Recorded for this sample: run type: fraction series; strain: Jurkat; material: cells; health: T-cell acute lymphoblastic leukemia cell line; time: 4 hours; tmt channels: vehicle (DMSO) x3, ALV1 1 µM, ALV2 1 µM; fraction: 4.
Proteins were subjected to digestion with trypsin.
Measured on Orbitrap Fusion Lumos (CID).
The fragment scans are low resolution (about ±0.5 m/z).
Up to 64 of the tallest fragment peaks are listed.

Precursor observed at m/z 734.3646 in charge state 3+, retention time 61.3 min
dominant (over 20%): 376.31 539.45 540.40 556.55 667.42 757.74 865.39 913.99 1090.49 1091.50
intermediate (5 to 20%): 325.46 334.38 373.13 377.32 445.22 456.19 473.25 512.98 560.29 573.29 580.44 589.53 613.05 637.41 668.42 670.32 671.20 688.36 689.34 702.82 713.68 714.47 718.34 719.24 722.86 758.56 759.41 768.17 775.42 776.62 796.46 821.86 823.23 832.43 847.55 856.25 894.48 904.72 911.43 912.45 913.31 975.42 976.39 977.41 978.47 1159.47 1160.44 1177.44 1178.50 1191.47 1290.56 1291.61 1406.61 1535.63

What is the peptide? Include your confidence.
1. TGSNISGASSDISLDEQYK[+229.1629]	secure, 99%

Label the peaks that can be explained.
m/z 334.38: y3++
m/z 376.31: y1
m/z 377.32: y1 iso1
m/z 445.22: a5
m/z 456.19: b5-NH3 or y5++
m/z 473.25: b5
m/z 512.98: y6++
m/z 539.45: y2
m/z 540.40: y2 iso1
m/z 556.55: y7++
m/z 560.29: b6
m/z 580.44: b13-H2O++
m/z 589.53: b13++
m/z 613.05: y8++
m/z 667.42: y3
m/z 668.42: y3 iso1
m/z 670.32: y9++ or b8-H2O
m/z 688.36: b8
m/z 689.34: b8 iso1
m/z 757.74: y11++
m/z 768.17: b16++
m/z 775.42: b9
m/z 796.46: y4
m/z 821.86: y13++
m/z 865.39: y14++
m/z 894.48: y5-NH3
m/z 911.43: y5
m/z 913.31: b18++ or y15-NH3++
m/z 1090.49: b12
m/z 1159.47: b13-H2O
m/z 1177.44: b13
m/z 1290.56: b14

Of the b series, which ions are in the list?
b5, b6, b8, b9, b12, b13, b14 and b16.

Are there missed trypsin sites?
The peptide contains none.